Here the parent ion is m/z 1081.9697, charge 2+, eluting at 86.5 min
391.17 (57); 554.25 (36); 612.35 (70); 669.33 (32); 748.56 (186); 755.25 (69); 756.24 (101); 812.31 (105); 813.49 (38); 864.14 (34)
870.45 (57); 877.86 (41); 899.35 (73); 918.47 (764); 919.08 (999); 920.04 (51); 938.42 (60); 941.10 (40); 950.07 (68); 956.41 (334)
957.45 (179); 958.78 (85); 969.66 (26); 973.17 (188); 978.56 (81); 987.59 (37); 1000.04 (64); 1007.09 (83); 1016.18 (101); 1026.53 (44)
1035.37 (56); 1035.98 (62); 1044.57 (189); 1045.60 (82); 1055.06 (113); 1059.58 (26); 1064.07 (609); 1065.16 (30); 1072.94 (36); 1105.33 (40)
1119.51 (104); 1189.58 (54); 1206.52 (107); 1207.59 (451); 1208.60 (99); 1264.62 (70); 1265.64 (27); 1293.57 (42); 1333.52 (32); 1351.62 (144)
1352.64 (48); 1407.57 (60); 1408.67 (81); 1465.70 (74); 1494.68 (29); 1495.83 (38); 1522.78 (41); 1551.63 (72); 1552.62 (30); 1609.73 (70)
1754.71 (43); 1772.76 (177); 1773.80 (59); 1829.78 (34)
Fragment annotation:
m/z 1207.59: b10
m/z 956.41: y13
m/z 1044.57: b9
m/z 957.45: b8
m/z 1772.76: b17
m/z 1351.62: b12
m/z 1206.52: y15
m/z 812.31: y11
m/z 1119.51: y14
m/z 756.24: b5
m/z 1208.60: b10 isotope
m/z 1045.60: b9 isotope
m/z 1408.67: b13
m/z 1465.70: b14
m/z 899.35: y12
m/z 1551.63: y20
m/z 612.35: b3
m/z 1264.62: b11
m/z 1609.73: b16
m/z 755.25: y10
m/z 1407.57: y18
m/z 938.42: y13-H2O
m/z 1773.80: b17 isotope
m/z 391.17: y6
m/z 870.45: b7
m/z 1189.58: b10-H2O
m/z 1352.64: b12 isotope
m/z 1026.53: b9-H2O
m/z 1754.71: b17-H2O
m/z 1293.57: y16
m/z 1522.78: b15
m/z 554.25: y7
m/z 1829.78: b18
m/z 669.33: b4
m/z 1552.62: y20 isotope
m/z 1265.64: b11 isotope
Suggested sequence: [+304.2071]-GSYGSGGSSYGSGGGSYGSGGGG
Estimated confidence: 0.99
PTMs: a TMTpro tag on the N-terminus
Chemical formula: C82[13C]7H128N24[15N]2O37
Calculated monoisotopic mass: 2161.9109 Da
Mass error: +6.4 ppm
Share of listed intensity explained: 46%
Bonds covered: 15 of 22
Protein match: Keratin, type II cytoskeletal 1 (KRT1, P04264)
Protein positions: 550-572
Organism: Homo sapiens
Termini: one end was not made by the enzyme

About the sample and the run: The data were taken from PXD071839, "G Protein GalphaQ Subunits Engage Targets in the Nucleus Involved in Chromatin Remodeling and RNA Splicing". The sample was sourced from Homo sapiens. Proximity labeling screen to identify signaling partners of the G protein alpha subunit Galphaq in HEK293A cells using TurboID fused to wild-type or constitutively active (Q209L) Galphaq, with a plasma membrane-targeted TurboID-CaaX as a non-specific control, each in triplicate. Biotinylated proteins were captured by streptavidin and quantified by TMT10plex multiplexed LC-MS/MS. Recorded for this sample: strain: HEK293A; material: cells; extract: streptavidin pulldown of biotinylated proteins; multiplexed conditions: Galphaq(Q209L)-TurboID, Galphaq(wild type)-TurboID, TurboID-CaaX control. Cleaved with trypsin. Instrument: Orbitrap Fusion; fragmentation: CID. Fragment tolerance: 0.5 m/z.